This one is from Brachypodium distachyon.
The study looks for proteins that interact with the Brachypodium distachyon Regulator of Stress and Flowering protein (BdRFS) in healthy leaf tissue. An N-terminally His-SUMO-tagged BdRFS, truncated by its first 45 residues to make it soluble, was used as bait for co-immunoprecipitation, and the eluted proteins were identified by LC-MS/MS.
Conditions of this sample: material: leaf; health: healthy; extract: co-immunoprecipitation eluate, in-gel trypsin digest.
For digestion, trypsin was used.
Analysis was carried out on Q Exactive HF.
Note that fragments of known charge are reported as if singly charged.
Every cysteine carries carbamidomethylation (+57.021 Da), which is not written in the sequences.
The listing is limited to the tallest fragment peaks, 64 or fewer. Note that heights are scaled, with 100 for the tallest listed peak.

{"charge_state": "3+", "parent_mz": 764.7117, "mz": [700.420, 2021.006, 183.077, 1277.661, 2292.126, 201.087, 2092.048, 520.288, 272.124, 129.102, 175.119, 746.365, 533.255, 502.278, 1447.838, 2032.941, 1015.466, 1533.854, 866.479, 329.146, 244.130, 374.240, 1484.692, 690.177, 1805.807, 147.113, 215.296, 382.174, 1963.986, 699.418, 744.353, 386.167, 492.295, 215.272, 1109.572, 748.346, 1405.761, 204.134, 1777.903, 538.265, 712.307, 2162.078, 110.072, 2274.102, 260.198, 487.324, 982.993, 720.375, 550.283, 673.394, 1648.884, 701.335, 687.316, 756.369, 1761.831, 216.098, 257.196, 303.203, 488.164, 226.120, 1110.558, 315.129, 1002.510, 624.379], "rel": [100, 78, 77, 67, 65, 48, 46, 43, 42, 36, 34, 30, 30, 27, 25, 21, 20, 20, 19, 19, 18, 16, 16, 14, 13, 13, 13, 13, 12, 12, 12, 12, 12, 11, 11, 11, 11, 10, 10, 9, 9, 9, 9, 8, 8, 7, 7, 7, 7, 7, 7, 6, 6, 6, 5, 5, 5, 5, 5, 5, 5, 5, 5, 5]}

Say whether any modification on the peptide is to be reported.
Yes, this peptide carries acetylation on the N-terminus.

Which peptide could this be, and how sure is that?
(+42.01)-SAAGGEEDKKPAGGEGGGAHINLK
Match confidence: 99%
Alternatives: none

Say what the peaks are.
- 147.11: y1
- 260.20: y2
- 374.24: y3
- 487.32: y4
- 624.38: y5
- 866.48: y9
- 1109.57: y12
- 1277.66: y14
- 1405.76: y15
- 1533.85: y16
- 1648.88: y17
- 1963.99: y20
- 2021.01: y21
- 2092.05: y22
- 201.09: b2
- 272.12: b3
- 329.15: b4
- 386.17: b5
- 1015.47: b10
- 1805.81: b20
- 2032.94: b22
- 129.10: y1-18
- 183.08: b2-18
- 244.13: a3
- 2292.13: precursor
- 226.12: int(PAG)
- 257.20: int(KK)
- 315.13: int(AGGE)
- 110.07: imm(H)

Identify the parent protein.
Small ubiquitin-related modifier (LOC100843641, I1HUL5), residues 2 to 25.

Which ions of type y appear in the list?
y1, y2, y3, y4, y5, y9, y12, y14, y15, y16, y17, y20, y21 and y22.